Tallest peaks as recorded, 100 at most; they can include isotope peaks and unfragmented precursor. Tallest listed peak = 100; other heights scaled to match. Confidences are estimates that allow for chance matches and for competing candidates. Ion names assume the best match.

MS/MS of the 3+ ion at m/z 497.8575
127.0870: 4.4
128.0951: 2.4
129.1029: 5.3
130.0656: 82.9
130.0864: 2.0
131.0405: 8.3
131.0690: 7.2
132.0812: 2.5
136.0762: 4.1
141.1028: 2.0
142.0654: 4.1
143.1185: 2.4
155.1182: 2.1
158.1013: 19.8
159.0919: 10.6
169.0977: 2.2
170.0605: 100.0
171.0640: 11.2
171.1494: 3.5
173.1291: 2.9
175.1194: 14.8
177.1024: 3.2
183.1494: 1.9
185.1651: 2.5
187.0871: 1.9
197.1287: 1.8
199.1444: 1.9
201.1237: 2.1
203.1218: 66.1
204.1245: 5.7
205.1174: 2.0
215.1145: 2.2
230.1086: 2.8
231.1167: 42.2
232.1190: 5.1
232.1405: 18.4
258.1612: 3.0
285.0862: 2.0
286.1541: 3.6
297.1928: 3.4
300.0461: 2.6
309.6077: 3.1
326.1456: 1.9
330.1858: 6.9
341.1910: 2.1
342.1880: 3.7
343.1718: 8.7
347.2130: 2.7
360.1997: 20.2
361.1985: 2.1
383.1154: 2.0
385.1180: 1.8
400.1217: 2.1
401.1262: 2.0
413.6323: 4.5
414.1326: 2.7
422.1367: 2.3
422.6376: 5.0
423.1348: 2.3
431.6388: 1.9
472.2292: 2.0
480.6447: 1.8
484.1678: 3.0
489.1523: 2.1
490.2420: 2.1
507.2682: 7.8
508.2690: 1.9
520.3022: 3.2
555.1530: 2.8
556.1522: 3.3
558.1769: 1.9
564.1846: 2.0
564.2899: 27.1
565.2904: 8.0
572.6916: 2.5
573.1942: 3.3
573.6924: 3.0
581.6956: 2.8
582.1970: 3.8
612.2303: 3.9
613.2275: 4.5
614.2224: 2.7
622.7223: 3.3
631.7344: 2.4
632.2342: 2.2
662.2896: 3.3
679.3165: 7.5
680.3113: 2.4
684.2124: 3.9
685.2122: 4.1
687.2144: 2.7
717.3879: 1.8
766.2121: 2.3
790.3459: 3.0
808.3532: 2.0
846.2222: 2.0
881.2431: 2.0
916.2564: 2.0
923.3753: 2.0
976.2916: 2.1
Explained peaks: y1 175.1194; y2 232.1405; y3 360.1997; y4 507.2682; y5 564.2899; y6 679.3165; y7 808.3532; y8 976.2916; y9^2 581.6956; b2 231.1167; b3 330.1858; y2-NH3 215.1145; y3-H2O 342.1880; y3-NH3 343.1718; y4-NH3 490.2420; y6-NH3 662.2896; y7-H2O 790.3459; y9-H2O^2 572.6916; a2 203.1218; Imm-W 159.0919; a2 iso1 204.1245; b2 iso1 232.1190; y4 iso1 508.2690; y5 iso1 565.2904; y9-H2O^2 iso1 573.1942; y9-H2O^2 iso2 573.6924; y9^2 iso1 582.1970
Potential peptides:
- MVVWDEDGFQGR + an iron(III) ion in place of three protons (+52.911 Da) (site open)	0.90
Neutral mass: 1490.551 Da

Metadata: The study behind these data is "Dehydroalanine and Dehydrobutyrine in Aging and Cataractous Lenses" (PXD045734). Sample organism: Homo sapiens. Sample details: material: lens fiber cells; extract: urea-insoluble fraction. Proteins were cut into peptides with trypsin. Spectra from Q Exactive, fragmentation method HCD.